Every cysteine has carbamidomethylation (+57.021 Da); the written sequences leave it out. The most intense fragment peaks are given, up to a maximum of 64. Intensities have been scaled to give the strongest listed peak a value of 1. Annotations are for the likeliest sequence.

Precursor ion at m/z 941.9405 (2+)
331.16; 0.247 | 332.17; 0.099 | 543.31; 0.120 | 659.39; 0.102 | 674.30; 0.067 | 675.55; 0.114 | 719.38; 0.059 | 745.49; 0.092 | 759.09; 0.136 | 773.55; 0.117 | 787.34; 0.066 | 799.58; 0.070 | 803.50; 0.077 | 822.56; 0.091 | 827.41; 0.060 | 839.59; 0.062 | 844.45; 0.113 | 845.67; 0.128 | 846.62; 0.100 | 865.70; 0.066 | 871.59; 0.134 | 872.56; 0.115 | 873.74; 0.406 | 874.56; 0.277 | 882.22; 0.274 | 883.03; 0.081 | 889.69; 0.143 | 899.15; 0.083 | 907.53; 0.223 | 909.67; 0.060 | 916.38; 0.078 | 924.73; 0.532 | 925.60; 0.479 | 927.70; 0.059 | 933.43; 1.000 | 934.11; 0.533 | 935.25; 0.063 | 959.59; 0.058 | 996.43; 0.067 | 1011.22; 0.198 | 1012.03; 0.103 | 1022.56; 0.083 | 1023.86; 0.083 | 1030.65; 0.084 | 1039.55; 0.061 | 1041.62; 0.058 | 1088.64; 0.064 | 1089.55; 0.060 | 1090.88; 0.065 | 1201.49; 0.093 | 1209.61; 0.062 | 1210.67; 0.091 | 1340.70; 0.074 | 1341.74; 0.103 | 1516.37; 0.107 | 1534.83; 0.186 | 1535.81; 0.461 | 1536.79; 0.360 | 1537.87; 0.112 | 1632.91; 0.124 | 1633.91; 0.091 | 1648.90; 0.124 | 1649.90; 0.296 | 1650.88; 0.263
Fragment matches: 933.43 (p-H2O++), 924.73 (b8), 873.74 (y17++), 331.16 (b3-H2O), 907.53 (b8-NH3), 1534.83 (y15), 759.09 (y15-H2O++), 1648.90 (y16), 543.31 (y6), 844.45 (y9), 1201.49 (y12), 745.49 (y8), 1022.56 (b9-NH3), 1340.70 (b12), 674.30 (y7), 1088.64 (y11), 1209.61 (b11), 1039.55 (b9), 827.41 (y9-NH3), 959.59 (y10)
Proposed sequence: HPNGFEIEDVAMGPANGK [confident]
Elemental formula: C81H123N23O27S
Calculated mass: 1881.8679 Da
Intensity explained: 38%
Bonds covered: 10 of 17
From protein: FK506-binding protein (CHLRE_14g616100v5, A0A2K3CXM5)
Protein positions: 311-328
Organism: Chlamydomonas reinhardtii
Precursor neutral mass: 1881.866 Da
Residues whose order the peaks leave open: G4-E6, G13-K18

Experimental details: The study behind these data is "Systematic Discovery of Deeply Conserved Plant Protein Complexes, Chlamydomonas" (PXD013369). Sample from Chlamydomonas reinhardtii. Conditions of this sample: run type: fraction series; strain: UTEX 2337 (cell wall-less); material: whole cells; extract: nuclear extract (CelLytic PN kit); method: size exclusion fractionation (BioSep-SEC-s4000), Orbitrap Fusion; fraction: 27. The sample was digested using trypsin. MS2 resolution: low (0.5 m/z tolerance).